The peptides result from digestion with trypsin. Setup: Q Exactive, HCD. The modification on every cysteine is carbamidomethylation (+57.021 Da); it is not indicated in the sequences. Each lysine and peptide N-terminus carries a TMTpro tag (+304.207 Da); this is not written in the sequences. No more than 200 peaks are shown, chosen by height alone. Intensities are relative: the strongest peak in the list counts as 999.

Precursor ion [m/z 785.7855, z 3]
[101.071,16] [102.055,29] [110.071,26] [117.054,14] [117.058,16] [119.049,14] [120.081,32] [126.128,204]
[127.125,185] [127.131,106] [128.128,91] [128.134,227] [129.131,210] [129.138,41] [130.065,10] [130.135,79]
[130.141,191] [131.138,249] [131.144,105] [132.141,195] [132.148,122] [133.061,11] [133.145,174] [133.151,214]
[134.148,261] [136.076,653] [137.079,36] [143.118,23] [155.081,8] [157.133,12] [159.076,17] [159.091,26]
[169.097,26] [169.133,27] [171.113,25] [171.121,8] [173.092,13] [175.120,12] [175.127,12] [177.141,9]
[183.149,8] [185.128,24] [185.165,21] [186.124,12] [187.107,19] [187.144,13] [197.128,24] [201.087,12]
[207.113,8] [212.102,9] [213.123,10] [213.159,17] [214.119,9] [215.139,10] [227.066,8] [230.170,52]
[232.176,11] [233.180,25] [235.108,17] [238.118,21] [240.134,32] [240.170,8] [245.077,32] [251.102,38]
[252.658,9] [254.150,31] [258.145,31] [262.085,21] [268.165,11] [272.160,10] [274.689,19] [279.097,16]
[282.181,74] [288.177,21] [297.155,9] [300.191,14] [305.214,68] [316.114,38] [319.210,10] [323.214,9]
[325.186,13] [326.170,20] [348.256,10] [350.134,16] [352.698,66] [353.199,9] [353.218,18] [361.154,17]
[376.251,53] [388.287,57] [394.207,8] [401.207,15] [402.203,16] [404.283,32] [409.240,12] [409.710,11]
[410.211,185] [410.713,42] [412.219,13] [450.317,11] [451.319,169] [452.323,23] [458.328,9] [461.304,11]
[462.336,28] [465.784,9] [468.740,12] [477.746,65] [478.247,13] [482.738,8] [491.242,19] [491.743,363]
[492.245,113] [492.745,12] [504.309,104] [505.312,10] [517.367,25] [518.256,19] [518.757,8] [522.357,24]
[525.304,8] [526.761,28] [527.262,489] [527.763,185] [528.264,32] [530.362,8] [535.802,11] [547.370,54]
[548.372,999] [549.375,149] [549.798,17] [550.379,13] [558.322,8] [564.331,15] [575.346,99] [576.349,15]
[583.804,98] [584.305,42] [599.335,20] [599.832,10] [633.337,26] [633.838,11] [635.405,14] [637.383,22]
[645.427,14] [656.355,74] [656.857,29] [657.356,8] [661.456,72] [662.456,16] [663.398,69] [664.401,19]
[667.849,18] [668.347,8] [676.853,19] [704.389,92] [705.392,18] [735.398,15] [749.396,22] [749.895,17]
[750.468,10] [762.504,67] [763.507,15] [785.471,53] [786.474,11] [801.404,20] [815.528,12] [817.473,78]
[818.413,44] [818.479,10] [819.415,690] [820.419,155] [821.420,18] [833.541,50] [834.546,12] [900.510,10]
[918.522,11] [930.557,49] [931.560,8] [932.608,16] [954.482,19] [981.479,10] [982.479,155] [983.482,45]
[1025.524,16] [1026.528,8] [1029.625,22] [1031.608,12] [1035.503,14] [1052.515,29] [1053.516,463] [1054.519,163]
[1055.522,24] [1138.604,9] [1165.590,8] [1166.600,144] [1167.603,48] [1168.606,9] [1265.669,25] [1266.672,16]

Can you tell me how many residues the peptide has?
17 residues in total.

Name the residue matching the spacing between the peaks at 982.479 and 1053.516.
The distance between the peaks is 71.037, which fits the residue mass of alanine (A), 71.037.

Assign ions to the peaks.
y1 451.319, y2 548.372, y2++ 274.689, y3 661.456, y4 762.504, y5 833.541, y6 932.608, b1 376.251, b2 504.309, b3 575.346, b4 704.389, b5 819.415, b6 982.479, b7 1053.516, b8 1166.600, b9 1265.669, y2-H2O 530.362, y5-H2O 815.528, y13-H2O++ 817.473, b3-NH3 558.322, b5-H2O 801.404, b7-H2O 1035.503, a1 348.256, a6 954.482, a7 1025.524, a8 1138.604, internal-AV-CO 143.118, internal-AT-H2O 155.081, internal-AL-CO 157.133, internal-SA 159.076, internal-VS-H2O 169.097, internal-AV 171.113, internal-AT 173.092, internal-AL 185.128, internal-LV-CO 185.165, internal-VS 187.107, internal-TL-CO 187.144, internal-TL-H2O 197.128, internal-AE 201.087, internal-YA-CO 207.113, internal-LV 213.159, internal-TL 215.139, internal-ED-H2O 227.066, internal-YA 235.108, internal-VSA-H2O 240.134, internal-ED 245.077, internal-DY-CO 251.102, internal-VAT-H2O 254.150, internal-VSA 258.145, internal-VAT 272.160, internal-DY 279.097, internal-LVS-H2O 282.181, internal-LVS 300.191, internal-AED 316.114, internal-DYA 350.134, imm Q 101.071, imm E 102.055, imm Y 136.076, cleaved tag 305.214, reporter 126.128, reporter 127.125, reporter 127.131, reporter 128.128, reporter 128.134, reporter 129.131, reporter 129.138, reporter 130.135, reporter 130.141, reporter 131.138, reporter 131.144, reporter 132.141, reporter 132.148, reporter 133.145, reporter 133.151, reporter 134.148, imm Y isotope 137.079, y1 isotope 452.323, b2 isotope 505.312, y2 isotope 549.375, y2 2nd isotope 550.379, b3 isotope 576.349, y3 isotope 662.456, b4 isotope 705.392, y4 isotope 763.507, b5 isotope 820.419, b5 2nd isotope 821.420, y5 isotope 834.546, b6 isotope 983.482, a7 isotope 1026.528, b7 isotope 1054.519, b7 2nd isotope 1055.522, b8 isotope 1167.603, b8 2nd isotope 1168.606, b9 isotope 1266.672

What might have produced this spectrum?
1. AQAEDYALVSAVATLPK: 99%